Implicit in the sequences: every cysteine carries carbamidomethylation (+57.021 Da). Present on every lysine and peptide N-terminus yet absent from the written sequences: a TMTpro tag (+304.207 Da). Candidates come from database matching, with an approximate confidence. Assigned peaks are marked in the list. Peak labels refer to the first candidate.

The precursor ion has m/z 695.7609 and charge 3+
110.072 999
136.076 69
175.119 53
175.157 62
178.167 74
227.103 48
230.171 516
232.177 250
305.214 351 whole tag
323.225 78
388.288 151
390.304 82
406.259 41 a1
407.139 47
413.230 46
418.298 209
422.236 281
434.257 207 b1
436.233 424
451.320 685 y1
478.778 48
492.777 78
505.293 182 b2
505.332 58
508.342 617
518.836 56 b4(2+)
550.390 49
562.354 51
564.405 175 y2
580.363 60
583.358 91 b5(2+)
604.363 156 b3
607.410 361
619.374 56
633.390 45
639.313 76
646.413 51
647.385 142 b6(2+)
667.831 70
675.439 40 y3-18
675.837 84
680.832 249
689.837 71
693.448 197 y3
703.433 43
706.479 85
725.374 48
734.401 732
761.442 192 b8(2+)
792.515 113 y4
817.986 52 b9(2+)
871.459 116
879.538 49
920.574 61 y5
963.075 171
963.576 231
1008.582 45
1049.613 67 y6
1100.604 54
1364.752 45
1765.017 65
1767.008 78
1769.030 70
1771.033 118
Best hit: EAVKEQVEIK
Reliability: 0.99
Molecular formula: C75[13C]21H164N16[15N]6O27 | Share of listed intensity explained: 28% | Cleavages seen: 9 of 9 | Observed mass: 2084.261 Da

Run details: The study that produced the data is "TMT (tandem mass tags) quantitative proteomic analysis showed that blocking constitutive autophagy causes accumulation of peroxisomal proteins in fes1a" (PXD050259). Sample species: Arabidopsis thaliana. Recorded for this sample: material: seedlings; medium: MS solid medium. The digest was prepared with trypsin. The fragmentation method was HCD, and the measurements were made on Q Exactive HF.